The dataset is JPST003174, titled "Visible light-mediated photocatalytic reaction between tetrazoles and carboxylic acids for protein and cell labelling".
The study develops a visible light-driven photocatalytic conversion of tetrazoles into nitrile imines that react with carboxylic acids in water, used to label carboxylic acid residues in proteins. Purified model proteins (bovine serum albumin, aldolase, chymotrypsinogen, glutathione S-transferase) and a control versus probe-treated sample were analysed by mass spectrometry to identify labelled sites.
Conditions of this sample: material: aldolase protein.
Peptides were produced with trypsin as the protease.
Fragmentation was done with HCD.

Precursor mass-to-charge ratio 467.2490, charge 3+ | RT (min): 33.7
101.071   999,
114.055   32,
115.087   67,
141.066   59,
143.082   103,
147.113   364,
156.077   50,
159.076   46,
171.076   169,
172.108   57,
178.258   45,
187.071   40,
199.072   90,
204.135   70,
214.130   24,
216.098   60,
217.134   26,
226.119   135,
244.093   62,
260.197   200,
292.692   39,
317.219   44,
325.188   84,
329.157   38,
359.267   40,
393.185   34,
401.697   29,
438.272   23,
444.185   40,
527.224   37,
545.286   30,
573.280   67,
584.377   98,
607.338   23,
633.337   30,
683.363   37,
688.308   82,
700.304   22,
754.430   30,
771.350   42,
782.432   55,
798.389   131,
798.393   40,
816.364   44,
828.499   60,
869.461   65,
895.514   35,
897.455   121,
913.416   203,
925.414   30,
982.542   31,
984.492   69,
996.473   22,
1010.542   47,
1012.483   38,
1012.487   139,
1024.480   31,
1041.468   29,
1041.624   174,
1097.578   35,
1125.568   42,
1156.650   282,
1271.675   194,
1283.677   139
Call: (+57.02)-ADDGRPFPQVIK
Match probability: 0.45
Close rivals: ADD(+57.02)GRPFPQVIK (confidence 0.25); AD(+57.02)DGRPFPQVIK (confidence 0.15)
Assignments for the leading candidate: y1 at 147.113 | y2 at 260.197 | y3 at 359.267 | y5 at 584.377 | y5++ at 292.692 | y7 at 828.499 | y9 at 1041.624 | y10 at 1156.650 | y11 at 1271.675 | b2 at 244.093 | b7 at 816.364 | b8 at 913.416 | b9 at 1041.468 | a1 at 101.071 | a2 at 216.098 | int(GR) at 214.130 | int(PQ) at 226.119 | int(PQV) at 325.188 | int(DGR) at 329.157 | int(PQVI) at 438.272 | int(DDGR) at 444.185